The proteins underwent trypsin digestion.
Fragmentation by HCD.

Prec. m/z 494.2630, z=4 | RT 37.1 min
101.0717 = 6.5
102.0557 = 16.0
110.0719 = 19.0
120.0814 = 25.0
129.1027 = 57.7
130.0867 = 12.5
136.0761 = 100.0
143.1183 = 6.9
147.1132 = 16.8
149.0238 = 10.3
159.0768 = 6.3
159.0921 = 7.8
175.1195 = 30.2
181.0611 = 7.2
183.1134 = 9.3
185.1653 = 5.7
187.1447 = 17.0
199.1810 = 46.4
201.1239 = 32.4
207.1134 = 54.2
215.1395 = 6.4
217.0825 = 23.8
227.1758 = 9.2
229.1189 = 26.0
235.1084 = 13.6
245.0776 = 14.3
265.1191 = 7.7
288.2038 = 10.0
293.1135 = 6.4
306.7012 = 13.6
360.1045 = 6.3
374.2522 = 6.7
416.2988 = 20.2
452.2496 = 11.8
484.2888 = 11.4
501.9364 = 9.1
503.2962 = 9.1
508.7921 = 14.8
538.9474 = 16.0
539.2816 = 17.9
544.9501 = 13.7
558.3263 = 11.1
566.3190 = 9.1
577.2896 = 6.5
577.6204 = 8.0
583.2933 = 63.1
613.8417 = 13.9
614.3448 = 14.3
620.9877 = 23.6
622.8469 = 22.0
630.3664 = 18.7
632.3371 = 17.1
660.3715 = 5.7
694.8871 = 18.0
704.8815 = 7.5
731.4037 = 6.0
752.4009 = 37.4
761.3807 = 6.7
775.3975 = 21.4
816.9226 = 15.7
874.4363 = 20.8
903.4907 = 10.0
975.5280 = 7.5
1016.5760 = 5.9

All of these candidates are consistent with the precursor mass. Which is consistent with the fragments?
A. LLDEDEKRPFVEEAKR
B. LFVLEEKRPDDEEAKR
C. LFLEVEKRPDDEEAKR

Candidate A. Matched b and y ion counts: 17 for A, 8 for B and 7 for C.

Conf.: 99%
Labelled peaks:
583.2933  y14^3
199.1810  a2
752.4009  y12^2
175.1195  y1
120.0814  F immonium
620.9877  y15^3
874.4363  y14^2
630.3664  y10^2
694.8871  y11^2
632.3371  y5
102.0557  E immonium
816.9226  y13^2
544.9501  y13^3
227.1758  b2
503.2962  y4
501.9364  y12^3
566.3190  y9^2
975.5280  y8
374.2522  y3
360.1045  DED internal
731.4037  y6